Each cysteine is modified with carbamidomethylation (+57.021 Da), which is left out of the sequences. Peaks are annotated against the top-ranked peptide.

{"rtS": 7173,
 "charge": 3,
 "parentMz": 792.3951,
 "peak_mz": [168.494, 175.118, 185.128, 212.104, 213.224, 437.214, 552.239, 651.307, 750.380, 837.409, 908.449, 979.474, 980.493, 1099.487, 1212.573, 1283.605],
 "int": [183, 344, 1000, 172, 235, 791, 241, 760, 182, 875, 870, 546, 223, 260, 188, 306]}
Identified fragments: {"y1+": 175.118, "y3+": 437.214, "y4+": 552.239, "y5+": 651.307, "y6+": 750.380, "y7+": 837.409, "y8+": 908.449, "y9+": 979.474, "b2+": 185.128, "b12+": 1283.605}
Ranking: {"ALAPAFPHDAEYLAASVVDFDR": "highly likely"}
Modifications: none
Precursor error: +1.7 ppm
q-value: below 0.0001
Precursor neutral mass: 2374.163 Da
Order not shown by the fragments: A1-L2, A3-Y12, F20-D21

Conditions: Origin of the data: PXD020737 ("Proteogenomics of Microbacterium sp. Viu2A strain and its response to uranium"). Sample: Microbacterium sp. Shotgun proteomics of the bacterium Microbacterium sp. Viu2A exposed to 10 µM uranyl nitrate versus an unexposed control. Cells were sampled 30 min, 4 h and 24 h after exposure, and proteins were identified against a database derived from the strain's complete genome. For digestion, trypsin was used. For these measurements the instrument was Q Exactive HF.